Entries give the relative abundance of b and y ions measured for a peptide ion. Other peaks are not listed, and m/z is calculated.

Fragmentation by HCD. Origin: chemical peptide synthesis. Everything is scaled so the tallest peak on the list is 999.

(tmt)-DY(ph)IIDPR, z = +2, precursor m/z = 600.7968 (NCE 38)
175.119:150 y1
272.172:999 y2
345.197:40 b1
588.227:40 b2
701.311:40 b3
814.395:30 b4
929.422:190 b5

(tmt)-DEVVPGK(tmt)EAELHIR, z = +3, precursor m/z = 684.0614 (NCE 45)
175.119:509 y1
288.203:90 y2
345.197:430 b1
425.262:100 y3
474.240:999 b2
538.346:220 y4
573.308:729 b3
592.358:40 b7 2+
612.867:10 y8 2+
641.377:120 y9 2+
656.879:100 b8 2+
672.377:440 b4
689.904:100 y10 2+
692.398:90 b9 2+
738.426:160 y6
739.438:70 y11 2+
756.919:220 b10 2+
769.429:20 b5
813.461:130 b11 2+
826.451:20 b6
867.468:60 y7
1281.748:20 y9
1378.800:120 y10
1477.869:10 y11

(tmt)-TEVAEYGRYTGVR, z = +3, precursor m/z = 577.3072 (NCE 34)
175.119:999 y1
274.187:50 y2
331.218:280 b1
376.214:30 y6 2+
404.725:60 y7 2+
432.257:330 y4
460.260:839 b2
486.257:619 y8 2+
550.778:30 y9 2+
559.329:719 b3
568.301:150 b8 2+
586.296:60 y10 2+
595.320:390 y5
630.366:699 b4
635.831:210 y11 2+
649.833:20 b9 2+
700.352:160 y12 2+
728.867:340 b11 2+
759.409:709 b5
778.401:220 b12 2+
808.442:30 y7
922.472:70 b6
971.506:30 y8
979.493:70 b7
1100.548:20 y9
1171.585:20 y10
1399.696:40 y12

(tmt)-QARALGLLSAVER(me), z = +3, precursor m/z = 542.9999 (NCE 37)
189.135:999 y1
293.187:280 b3 2+
318.177:60 y2
328.706:60 b4 2+
344.703:20 y6 2+
358.229:120 b1
385.248:60 b5 2+
413.758:130 b6 2+
417.246:100 y3
429.266:80 b2
470.301:210 b7 2+
488.283:210 y4
526.843:240 b8 2+
570.359:450 b9 2+
575.315:749 y5
599.867:30 y11 2+
605.877:669 b10 2+
635.385:60 y12 2+
655.411:330 b11 2+
656.404:100 b4
688.399:340 y6
719.933:350 b12 2+
801.483:60 y7
826.510:30 b6
858.504:160 y8
939.594:30 b7
971.588:60 y9
1042.625:80 y10
1052.678:20 b8
1210.747:30 b10

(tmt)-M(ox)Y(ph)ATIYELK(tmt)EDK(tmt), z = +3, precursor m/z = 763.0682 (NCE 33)
376.276:999 y1
377.206:80 b1
489.305:220 y4 2+
491.303:210 y2
545.847:689 y5 2+
610.369:230 y6 2+
620.345:260 y3
691.272:40 b3
691.900:400 y7 2+
748.442:270 y8 2+
792.320:60 b4
798.966:100 y9 2+
834.485:190 y10 2+
898.951:70 b10 2+
905.404:60 b5
955.999:180 y11 2+
956.464:340 b11 2+
977.603:80 y4
1090.687:40 y5
1197.510:90 b7
1382.793:40 y7